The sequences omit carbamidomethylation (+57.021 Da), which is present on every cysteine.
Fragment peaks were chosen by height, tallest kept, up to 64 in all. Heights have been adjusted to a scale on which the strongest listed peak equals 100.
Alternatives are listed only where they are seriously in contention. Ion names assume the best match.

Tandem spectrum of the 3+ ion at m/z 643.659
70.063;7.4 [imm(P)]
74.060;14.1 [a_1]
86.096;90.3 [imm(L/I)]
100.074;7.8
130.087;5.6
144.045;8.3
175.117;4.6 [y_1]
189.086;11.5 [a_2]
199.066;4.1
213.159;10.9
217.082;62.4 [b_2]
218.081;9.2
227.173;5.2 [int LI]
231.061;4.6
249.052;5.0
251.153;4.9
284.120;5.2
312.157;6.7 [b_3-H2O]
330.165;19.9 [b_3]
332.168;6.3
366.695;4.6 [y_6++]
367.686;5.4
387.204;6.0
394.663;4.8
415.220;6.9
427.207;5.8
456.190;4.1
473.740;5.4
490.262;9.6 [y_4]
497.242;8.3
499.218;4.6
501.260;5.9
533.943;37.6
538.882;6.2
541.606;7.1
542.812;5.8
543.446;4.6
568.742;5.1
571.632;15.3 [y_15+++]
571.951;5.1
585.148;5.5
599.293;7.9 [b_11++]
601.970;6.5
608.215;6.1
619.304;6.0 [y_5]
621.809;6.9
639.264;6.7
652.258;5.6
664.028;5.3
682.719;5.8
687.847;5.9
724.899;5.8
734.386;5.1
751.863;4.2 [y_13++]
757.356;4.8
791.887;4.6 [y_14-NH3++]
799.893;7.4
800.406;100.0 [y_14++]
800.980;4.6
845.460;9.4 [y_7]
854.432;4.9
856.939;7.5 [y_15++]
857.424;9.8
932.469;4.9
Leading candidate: TDLPEGDREALIESIDR
Est. probability: 99%
Alternative assignments: none
Modified residues: none
Molecular formula: C80H133N23O32
Calculated mass: 1927.9487 Da
Intensity explained: 56%
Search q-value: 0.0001
Source protein: Flavoprotein (gloB, I3R8M2)
Location: 138-154
Organism: Haloferax mediterranei
Measured neutral mass: 1927.955 Da

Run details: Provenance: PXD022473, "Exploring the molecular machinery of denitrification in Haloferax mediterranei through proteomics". The sample was taken from Haloferax mediterranei ATCC 33500. Sample details: strain: R-4 (ATCC 33500); material: membrane fraction (detergent micelles); genotype: wild type; treatment: anaerobic with 50 mM nitrate (denitrifying); time: 6 days anaerobic incubation; medium: 20% salt water with 0.5% yeast extract; extract: Triton X-100 solubilised membrane proteins; method: reversed-phase peptide LC, positive ESI QTOF, Auto MS/MS. Proteolysis: trypsin. Ions fragmented via CID.